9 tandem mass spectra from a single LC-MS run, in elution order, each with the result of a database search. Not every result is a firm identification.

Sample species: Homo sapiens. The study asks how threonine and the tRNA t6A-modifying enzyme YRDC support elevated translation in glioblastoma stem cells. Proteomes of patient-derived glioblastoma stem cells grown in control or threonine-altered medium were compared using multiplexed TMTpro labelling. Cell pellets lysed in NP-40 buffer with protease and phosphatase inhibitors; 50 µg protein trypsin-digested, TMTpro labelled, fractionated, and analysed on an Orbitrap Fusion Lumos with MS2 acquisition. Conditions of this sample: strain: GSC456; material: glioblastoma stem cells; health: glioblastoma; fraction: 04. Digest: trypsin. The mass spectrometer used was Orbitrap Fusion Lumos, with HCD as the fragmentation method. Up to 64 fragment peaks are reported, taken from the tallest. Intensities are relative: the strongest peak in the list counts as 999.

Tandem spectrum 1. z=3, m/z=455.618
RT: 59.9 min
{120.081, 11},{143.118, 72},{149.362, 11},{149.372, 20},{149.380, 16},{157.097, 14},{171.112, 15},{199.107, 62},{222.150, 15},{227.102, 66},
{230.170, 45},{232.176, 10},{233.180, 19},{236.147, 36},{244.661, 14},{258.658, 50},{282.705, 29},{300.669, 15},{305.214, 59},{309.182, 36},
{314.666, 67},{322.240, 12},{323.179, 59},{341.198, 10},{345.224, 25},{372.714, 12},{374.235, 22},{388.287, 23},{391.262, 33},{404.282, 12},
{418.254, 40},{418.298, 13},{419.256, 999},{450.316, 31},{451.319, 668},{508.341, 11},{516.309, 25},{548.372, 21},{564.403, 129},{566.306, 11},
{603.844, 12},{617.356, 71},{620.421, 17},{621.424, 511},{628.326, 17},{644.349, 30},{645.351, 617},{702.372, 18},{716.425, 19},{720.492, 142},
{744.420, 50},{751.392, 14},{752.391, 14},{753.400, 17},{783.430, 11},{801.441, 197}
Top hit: (tmtpro)-NPEVGLK(tmtpro) (firm, 99%)
Calculated mass: 1363.8320 Da | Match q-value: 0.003 | Organism: Homo sapiens | Order not fixed by the main ion series: none
Fragment ions:
143.12	int GL-28
157.10	int VG
171.11	int GL
199.11	int PE-28
227.10	int PE
282.71	y2^2
305.21	tag ion
391.26	a1
419.26	b1
451.32	y1
516.31	b2
564.40	y2
617.36	a3
621.42	y3
628.33	b3-17
645.35	b3
716.43	a4
720.49	y4
744.42	b4
783.43	b5-18
801.44	b5

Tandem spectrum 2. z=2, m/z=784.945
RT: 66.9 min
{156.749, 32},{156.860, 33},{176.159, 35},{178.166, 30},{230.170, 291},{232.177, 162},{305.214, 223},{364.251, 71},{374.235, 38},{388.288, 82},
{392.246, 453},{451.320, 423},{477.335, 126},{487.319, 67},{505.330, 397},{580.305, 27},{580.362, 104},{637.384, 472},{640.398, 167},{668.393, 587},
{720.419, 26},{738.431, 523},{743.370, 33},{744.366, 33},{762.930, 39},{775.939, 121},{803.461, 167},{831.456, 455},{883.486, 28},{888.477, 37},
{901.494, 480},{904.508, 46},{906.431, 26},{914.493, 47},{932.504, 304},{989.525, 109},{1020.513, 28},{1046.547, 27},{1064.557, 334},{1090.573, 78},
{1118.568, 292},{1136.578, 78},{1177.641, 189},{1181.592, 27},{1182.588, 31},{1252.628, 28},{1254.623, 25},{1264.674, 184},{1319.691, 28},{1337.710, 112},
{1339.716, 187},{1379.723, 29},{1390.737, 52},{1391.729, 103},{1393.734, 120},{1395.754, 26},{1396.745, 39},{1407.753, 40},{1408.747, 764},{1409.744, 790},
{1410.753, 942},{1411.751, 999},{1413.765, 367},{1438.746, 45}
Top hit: (tmtpro)-SLYYTGEK(tmtpro) (firm, 99%)
Calculated mass: 1567.8743 Da | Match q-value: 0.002 | Organism: Homo sapiens | Termini: one end was not made by the enzyme | Order not fixed by the main ion series: none
Fragment ions:
305.21	tag ion
364.25	a1
392.25	b1
451.32	y1
477.34	a2
487.32	b2-18
505.33	b2
580.36	y2
637.38	y3
640.40	a3
668.39	b3
720.42	y4-18
738.43	y4
775.94	prec-18^2
803.46	a4
831.46	b4
883.49	y5-18
901.49	y5
904.51	a5
914.49	b5-18
932.50	b5
989.53	b6
1046.55	y6-18
1064.56	y6
1090.57	a7
1118.57	b7
1177.64	y7

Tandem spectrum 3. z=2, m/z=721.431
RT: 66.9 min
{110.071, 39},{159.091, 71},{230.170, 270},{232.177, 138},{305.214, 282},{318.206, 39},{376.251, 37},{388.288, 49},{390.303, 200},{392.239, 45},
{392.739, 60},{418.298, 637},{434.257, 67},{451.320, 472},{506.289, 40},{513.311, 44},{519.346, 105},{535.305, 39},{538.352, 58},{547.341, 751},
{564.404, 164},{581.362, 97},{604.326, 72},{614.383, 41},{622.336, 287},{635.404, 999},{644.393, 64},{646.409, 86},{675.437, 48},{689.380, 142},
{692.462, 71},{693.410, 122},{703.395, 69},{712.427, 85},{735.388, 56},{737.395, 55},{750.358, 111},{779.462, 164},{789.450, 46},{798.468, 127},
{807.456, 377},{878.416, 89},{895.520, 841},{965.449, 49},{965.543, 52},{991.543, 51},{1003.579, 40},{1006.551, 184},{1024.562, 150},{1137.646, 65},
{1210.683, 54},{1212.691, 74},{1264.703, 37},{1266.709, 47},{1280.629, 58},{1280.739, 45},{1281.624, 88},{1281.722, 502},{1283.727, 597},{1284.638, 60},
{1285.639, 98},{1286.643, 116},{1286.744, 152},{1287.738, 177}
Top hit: (tmtpro)-LEPYPSK(tmtpro) (firm, 99%)
Calculated mass: 1440.8474 Da | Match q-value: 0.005 | Organism: Homo sapiens | Termini: one end was not made by the enzyme | Order not fixed by the main ion series: none
Fragment ions:
305.21	tag ion
390.30	a1
418.30	b1
451.32	y1
519.35	a2
538.35	y2
547.34	b2
635.40	y3
644.39	b3
712.43	prec-18^2
779.46	a4
789.45	b4-18
798.47	y4
807.46	b4
895.52	y5
991.54	b6
1006.55	y6-18
1024.56	y6

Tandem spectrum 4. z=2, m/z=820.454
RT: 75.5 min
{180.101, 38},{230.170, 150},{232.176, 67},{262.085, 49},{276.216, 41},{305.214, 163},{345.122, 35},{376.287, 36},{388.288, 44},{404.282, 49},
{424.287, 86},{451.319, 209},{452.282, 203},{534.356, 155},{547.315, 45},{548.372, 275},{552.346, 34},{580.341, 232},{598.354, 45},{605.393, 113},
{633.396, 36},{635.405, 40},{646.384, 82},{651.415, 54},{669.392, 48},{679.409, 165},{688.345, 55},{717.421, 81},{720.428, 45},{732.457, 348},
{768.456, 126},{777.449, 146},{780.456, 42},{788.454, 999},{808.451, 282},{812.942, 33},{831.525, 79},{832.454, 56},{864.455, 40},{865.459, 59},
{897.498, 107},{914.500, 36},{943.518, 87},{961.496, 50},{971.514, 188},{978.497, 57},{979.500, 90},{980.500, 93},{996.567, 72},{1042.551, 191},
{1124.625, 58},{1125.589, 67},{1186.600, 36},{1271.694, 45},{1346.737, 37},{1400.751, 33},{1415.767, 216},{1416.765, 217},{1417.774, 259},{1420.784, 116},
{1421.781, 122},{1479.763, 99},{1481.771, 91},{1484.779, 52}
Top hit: (tmtpro)-FQVEYAM(ox)K(tmtpro) (firm, 99%)
Calculated mass: 1638.8937 Da | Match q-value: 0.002 | Organism: Homo sapiens | Termini: one end was not made by the enzyme | Order not fixed by the main ion series: none
Fragment ions:
305.21	tag ion
424.29	a1
451.32	y1
452.28	b1
534.36	y2-64
552.35	a2
580.34	b2
598.35	y2
605.39	y3-64
651.42	a3
669.39	y3
679.41	b3
768.46	y4-64
780.46	a4
788.45	prec-64^2
808.45	b4
832.45	y4
897.50	y5-64
943.52	a5
961.50	y5
971.51	b5
996.57	y6-64
1042.55	b6
1124.63	y7-64
1125.59	b7-64

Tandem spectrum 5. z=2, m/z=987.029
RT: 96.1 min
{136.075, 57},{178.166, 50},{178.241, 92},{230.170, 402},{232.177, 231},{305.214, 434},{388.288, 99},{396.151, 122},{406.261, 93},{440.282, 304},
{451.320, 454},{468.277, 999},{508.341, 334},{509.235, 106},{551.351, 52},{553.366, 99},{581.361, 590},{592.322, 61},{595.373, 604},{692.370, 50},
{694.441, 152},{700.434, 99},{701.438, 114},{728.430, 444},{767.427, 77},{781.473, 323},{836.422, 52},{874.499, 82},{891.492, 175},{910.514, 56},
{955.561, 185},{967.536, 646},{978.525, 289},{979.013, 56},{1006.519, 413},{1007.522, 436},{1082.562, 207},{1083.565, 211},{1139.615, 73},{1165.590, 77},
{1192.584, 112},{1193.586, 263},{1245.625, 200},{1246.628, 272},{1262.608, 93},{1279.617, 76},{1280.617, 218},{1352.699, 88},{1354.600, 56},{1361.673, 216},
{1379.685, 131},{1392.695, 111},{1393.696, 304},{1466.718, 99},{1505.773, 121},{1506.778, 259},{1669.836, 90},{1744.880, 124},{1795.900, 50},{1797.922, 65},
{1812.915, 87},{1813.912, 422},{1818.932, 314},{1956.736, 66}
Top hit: (tmtpro)-YLFYDGESVSGK(tmtpro) (firm, 99%)
Calculated mass: 1972.0439 Da | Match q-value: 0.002 | Organism: Homo sapiens | Termini: one end was not made by the enzyme | Order not fixed by the main ion series: none
Fragment ions:
136.08	immonium Y
305.21	tag ion
440.28	a1
451.32	y1
468.28	b1
508.34	y2
553.37	a2
581.36	b2
595.37	y3
694.44	y4
700.43	a3
728.43	b3
781.47	y5
891.49	b4
910.51	y6
967.54	y7
978.53	a5
1006.52	b5
1007.52	b5+i
1082.56	y8
1083.57	y8+i
1192.58	b7
1245.63	y9
1246.63	y9+i
1279.62	b8
1392.70	y10
1505.77	y11

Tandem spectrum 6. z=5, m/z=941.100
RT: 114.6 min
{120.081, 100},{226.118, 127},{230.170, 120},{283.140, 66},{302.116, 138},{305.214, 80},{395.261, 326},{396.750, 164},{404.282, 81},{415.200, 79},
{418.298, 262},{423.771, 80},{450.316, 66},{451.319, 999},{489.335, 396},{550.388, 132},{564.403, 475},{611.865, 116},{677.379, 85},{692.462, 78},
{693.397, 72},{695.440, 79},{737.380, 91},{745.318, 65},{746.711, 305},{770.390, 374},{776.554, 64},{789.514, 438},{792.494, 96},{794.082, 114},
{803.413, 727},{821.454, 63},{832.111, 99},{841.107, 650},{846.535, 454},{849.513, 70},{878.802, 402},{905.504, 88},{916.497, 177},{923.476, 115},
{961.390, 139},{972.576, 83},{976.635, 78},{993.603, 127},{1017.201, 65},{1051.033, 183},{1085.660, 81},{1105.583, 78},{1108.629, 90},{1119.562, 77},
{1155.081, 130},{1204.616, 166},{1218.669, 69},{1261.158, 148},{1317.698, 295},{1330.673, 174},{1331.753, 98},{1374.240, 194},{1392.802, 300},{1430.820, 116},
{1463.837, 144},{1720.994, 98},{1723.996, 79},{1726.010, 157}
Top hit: (tmtpro)-VAVNGVQLHYQQTGEGDHAVLLLPGM(ox)LGSGETDFGPQLK(tmtpro) picked at isotope +1 (fair, 75%); else (tmtpro)-VAVNGVQLHYQQTGEGDHAVLLLP(ox)GMLGSGETDFGPQLK(tmtpro) picked at isotope +1 (speculative, 20%)
Organism: Homo sapiens
Fragment ions under the best match:
120.08	immonium F
226.12	int PQ
283.14	int GPQ
302.12	int PGM(ox)
305.21	tag ion
395.26	y4^2
404.28	b1
415.20	int LPGM(ox)
423.77	y5^2
451.32	y1
564.40	y2
611.87	b9^2
692.46	y3
693.40	b10^2
746.71	b18^3
789.51	y4
803.41	b20^3
821.45	b12^2
841.11	b21^3
846.54	y5
878.80	b22^3
916.50	b23^3
972.58	b7
993.60	y6
1051.03	b17^2
1085.66	b8
1108.63	y7
1119.56	b18^2
1155.08	b19^2
1204.62	b20^2
1261.16	b21^2
1317.70	b22^2
1374.24	b23^2

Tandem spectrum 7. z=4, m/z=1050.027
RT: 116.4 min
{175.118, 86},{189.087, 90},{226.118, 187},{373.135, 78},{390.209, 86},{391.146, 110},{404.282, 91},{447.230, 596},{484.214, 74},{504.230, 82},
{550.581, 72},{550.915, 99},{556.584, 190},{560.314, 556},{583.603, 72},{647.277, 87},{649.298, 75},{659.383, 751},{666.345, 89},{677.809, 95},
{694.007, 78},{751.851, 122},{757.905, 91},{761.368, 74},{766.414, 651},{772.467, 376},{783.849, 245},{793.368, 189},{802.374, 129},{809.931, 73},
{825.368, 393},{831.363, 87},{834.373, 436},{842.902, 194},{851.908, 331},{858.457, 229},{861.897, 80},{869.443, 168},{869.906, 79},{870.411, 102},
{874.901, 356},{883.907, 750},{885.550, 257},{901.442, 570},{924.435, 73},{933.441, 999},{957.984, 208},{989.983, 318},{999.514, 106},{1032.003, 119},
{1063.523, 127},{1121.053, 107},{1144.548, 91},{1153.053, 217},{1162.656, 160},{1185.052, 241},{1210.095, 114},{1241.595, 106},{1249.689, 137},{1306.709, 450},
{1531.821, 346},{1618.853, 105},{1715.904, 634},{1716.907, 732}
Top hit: (tmtpro)-VMDM(diox)LHSM(ox)GPDTVVITSSDLPSPQGSNYLIVLGSQR (tentative, 45%); else (tmtpro)-VM(diox)DMLHSM(ox)GPDTVVITSSDLPSPQGSNYLIVLGSQR (speculative, 35%); else (tmtpro)-VM(diox)DM(ox)LHSMGPDTVVITSSDLPSPQGSNYLIVLGSQR (speculative, 5%)
Organism: Homo sapiens
Fragment ions under the best match:
175.12	y1
189.09	int TS
226.12	int PQ
390.21	y3
391.15	int TSSD
404.28	b1
447.23	y4
484.21	int PQGSN
560.31	y5
647.28	int PQGSNY
649.30	b8^2
659.38	y6
677.81	b9^2
757.91	y14-17^2
766.41	y14^2
772.47	y7
783.85	b11^2
809.93	y15^2
825.37	b12-18^2
834.37	b12^2
858.46	y16^2
874.90	b13-18^2
883.91	b13^2
885.55	y8
924.44	b14-18^2
933.44	b14^2
989.98	b15^2
1063.52	b6
1162.66	y10
1185.05	b19^2
1241.60	b20^2
1249.69	y11
1306.71	y12
1531.82	y14
1618.85	y15
1715.90	y16
1716.91	y16+i

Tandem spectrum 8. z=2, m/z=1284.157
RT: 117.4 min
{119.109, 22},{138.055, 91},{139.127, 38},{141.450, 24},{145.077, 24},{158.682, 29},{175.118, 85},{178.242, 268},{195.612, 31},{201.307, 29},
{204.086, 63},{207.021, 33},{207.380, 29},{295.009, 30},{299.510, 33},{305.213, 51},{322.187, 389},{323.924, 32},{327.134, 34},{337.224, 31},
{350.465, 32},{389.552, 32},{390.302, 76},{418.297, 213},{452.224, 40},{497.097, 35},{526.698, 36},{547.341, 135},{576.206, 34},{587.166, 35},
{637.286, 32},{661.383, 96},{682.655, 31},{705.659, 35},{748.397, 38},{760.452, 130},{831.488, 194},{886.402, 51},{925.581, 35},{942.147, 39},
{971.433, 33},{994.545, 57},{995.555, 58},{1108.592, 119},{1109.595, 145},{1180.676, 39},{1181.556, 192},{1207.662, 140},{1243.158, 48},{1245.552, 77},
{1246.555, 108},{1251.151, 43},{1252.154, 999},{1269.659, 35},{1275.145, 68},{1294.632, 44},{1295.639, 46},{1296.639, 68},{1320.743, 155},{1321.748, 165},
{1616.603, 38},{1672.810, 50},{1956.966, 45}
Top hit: (tmtpro)-LEGGVAYNVIPATM(ox)SASFDFR picked at isotope +2 (firm, 98%)
Calculated mass: 2564.2906 Da | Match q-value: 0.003 | Organism: Homo sapiens | Order not fixed by the main ion series: P11-D19
Fragment ions:
175.12	y1
305.21	tag ion
322.19	y2
390.30	a1
418.30	b1
547.34	b2
661.38	b4
760.45	b5
831.49	b6
994.55	b7
995.56	b7+i
1108.59	b8
1109.60	b8+i
1181.56	y11-64
1207.66	b9
1245.55	y11
1246.56	y11+i
1251.15	prec-64^2
1294.63	y12-64
1295.64	y12-64+i
1296.64	y12-64+2i
1320.74	b10
1321.75	b10+i

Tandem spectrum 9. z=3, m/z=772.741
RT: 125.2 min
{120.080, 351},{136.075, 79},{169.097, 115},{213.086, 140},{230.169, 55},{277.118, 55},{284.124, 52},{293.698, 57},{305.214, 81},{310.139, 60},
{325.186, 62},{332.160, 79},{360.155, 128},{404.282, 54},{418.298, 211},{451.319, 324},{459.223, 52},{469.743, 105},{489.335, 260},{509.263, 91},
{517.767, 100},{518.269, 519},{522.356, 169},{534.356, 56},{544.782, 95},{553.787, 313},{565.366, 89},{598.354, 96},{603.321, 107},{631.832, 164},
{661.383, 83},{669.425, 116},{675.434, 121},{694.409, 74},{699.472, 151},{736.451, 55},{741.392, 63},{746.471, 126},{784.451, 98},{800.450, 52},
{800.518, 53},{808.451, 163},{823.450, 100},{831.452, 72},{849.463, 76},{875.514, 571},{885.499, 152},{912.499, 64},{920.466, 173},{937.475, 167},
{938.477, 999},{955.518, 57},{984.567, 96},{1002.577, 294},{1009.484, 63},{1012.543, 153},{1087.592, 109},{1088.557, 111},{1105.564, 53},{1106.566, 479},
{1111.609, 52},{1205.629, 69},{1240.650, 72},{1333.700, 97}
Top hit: (tmtpro)-IDQFFGVEFETTM(ox)K(tmtpro) (firm, 99%)
Calculated mass: 2315.2005 Da | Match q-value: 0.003 | Organism: Homo sapiens | Termini: one end was not made by the enzyme | Order not fixed by the main ion series: D2-Q3, F9-E10
Fragment ions:
120.08	immonium F
305.21	tag ion
418.30	b1
451.32	y1
534.36	y2-64
598.35	y2
661.38	b3
736.45	y4-64
800.45	y4
808.45	b4
955.52	b5
1012.54	b6
1111.61	b7
1240.65	b8